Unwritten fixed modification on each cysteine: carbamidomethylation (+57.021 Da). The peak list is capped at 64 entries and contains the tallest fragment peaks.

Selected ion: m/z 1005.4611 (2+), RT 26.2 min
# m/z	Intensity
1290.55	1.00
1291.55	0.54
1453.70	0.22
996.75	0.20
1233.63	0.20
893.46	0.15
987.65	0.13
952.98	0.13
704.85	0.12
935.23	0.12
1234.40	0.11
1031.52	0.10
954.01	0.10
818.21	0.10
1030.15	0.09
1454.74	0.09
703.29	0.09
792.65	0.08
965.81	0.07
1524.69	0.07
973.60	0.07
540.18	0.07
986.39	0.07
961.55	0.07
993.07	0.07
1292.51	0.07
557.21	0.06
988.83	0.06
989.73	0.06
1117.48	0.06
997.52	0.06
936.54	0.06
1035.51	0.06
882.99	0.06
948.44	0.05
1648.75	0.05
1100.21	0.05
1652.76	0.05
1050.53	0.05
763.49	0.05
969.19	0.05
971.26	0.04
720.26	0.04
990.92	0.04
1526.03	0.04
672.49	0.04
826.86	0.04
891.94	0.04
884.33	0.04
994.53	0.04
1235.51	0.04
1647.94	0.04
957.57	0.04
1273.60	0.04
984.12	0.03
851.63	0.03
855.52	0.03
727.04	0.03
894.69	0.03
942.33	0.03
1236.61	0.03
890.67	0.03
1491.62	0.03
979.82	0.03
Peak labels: b5-NH3 540.18 | b5 557.21 | b6-NH3 703.29 | b6 720.26 | y14++ 826.86 | y8 893.46 | y16++ 948.44 | prec-H2O++ 996.75 | b9 1117.48 | y11-NH3 1273.60 | y11 1290.55 | y11 13C 1291.55 | y12 1453.70 | y12 13C 1454.74 | b12 1491.62 | y13 1524.69 | y14 1652.76
Matches:
* NNEQAYPYHTSWGVSTR (0.99)
Formula: C88H124N26O29 | Calculated monoisotopic mass: 2008.9028 Da | Precursor error: +2.4 ppm | Backbone bonds with an ion: 7 of 16 | Source protein: Proline--tRNA ligase (proS, A0AAC9W351) | Position in protein: 253-269 | Residues whose order the peaks leave open: N2-E3, P7-H9, T10-W12, G13-R17

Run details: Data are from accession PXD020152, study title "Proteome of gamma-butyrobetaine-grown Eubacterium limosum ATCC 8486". The biological source of the sample is Eubacterium limosum. Sample details: strain: ATCC 8486; genome: CP019962.1; material: cells; treatment: gamma-butyrobetaine as growth substrate; dose: 50 mM; medium: defined anaerobic low salt medium. The peptides result from digestion with trypsin. Note that the instrument was Orbitrap Fusion. Low-resolution MS/MS; allow 0.5 m/z on fragment masses.